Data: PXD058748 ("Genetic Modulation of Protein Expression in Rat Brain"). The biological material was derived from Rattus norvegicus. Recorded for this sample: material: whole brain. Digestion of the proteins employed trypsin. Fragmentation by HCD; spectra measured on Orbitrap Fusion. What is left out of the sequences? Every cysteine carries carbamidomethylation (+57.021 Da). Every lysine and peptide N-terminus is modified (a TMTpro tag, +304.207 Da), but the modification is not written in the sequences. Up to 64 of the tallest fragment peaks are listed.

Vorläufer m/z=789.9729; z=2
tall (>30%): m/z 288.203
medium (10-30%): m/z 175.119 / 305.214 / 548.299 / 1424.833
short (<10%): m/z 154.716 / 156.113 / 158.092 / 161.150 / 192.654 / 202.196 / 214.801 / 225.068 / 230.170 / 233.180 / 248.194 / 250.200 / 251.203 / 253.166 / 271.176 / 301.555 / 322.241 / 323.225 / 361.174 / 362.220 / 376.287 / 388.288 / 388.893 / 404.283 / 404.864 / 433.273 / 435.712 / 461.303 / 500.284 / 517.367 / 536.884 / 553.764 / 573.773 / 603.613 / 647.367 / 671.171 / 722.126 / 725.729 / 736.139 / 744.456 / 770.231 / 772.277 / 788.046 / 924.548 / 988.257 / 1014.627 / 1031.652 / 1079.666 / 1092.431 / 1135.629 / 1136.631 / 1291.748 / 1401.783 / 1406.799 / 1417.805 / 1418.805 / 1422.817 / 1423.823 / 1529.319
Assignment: QDVKPDIR
How sure: probable
Other contenders: none in contention
PTMs: only the fixed ones; Chemical formula: C57[13C]14H121N15[15N]4O20; Calculated mass: 1577.9386 Da; Precursor error: -4.7 ppm; Intensity explained: 52%; Bond coverage: 6 of 7; Source protein: Membrane-associated guanylate kinase, WW and PDZ domain-containing protein 2 (Magi2, O88382); Protein's organism: Rattus norvegicus; Precursor neutral mass: 1577.931 Da; Stretches of unproven order: P5-D6
Peak identities:
mz,ion
288.203,y2
175.119,y1
305.214,whole tag
548.299,b2
1031.652,y6
433.273,b1
271.176,y2-NH3
647.367,b3
1079.666,b4
744.456,internal-DVKP
158.092,y1-NH3
500.284,y4
1291.748,b6
1014.627,y6-NH3